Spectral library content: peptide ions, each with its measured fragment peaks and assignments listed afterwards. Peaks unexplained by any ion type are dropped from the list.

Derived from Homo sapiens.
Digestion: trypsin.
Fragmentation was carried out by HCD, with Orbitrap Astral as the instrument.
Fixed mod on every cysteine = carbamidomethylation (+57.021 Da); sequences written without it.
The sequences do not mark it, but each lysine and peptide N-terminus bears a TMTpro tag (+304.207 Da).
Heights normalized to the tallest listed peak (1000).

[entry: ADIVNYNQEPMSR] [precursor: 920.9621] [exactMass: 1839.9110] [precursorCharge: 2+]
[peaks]
• 473.224 <260> (y4-NH3)
• 490.242 <1000> (y4)
• 491.280 <466> (b2)
• 703.429 <275> (b4)
• 817.469 <127> (b5)
• 861.385 <111> (y7)
• 1121.467 <193> (y9-NH3)
• 1138.490 <86> (y9)
• 1237.575 <304> (y10)
• 1350.655 <147> (y11)
• 1351.684 <112> (b9)
END
P(correct): 0.99